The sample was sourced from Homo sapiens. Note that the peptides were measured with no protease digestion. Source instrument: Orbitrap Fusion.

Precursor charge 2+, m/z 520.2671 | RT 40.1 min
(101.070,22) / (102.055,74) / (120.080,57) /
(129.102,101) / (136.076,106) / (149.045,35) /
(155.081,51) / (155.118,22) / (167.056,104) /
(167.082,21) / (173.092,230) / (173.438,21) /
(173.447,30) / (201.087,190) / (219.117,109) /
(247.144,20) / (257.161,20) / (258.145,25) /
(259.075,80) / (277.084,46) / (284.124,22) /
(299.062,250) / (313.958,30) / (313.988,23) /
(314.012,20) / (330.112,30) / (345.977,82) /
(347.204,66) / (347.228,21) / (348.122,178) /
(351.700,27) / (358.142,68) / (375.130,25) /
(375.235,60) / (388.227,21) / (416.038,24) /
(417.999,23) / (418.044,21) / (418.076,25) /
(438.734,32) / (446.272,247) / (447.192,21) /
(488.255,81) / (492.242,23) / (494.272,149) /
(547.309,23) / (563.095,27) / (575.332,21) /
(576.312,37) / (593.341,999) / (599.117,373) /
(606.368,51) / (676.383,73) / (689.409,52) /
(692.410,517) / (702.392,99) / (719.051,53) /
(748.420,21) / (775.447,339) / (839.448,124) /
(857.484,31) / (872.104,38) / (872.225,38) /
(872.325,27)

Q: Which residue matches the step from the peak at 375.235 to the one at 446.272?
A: Here the gap is 71.037, a match for alanine (A) with its residue mass of 71.037.

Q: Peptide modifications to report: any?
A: Yes. Present: oxidation on M3.

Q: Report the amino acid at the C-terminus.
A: V = valine.

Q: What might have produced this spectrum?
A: AEM[+15.9949]VFATRV
Match confidence: 0.99

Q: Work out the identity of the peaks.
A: 102.055 immonium E | 120.080 immonium F | 173.092 a(2)+ | 201.087 b(2)+ | 247.144 internal-VF | 257.161 y(2)-NH3+ | 259.075 internal-EM[+15.9949]-H2O | 277.084 internal-EM[+15.9949] | 284.124 b(3)-CH4SO+ | 330.112 b(3)-H2O+ | 348.122 b(3)+ | 375.235 y(3)+ | 446.272 y(4)+ | 447.192 b(4)+ | 575.332 y(5)-H2O+ | 576.312 y(5)-NH3+ | 593.341 y(5)+ | 692.410 y(6)+ | 775.447 y(7)-CH4SO+ | 839.448 y(7)+

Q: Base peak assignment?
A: m/z: 593.341 | Ion: y(5)+ | Description: the last 5 residues (FATRV), charge 1+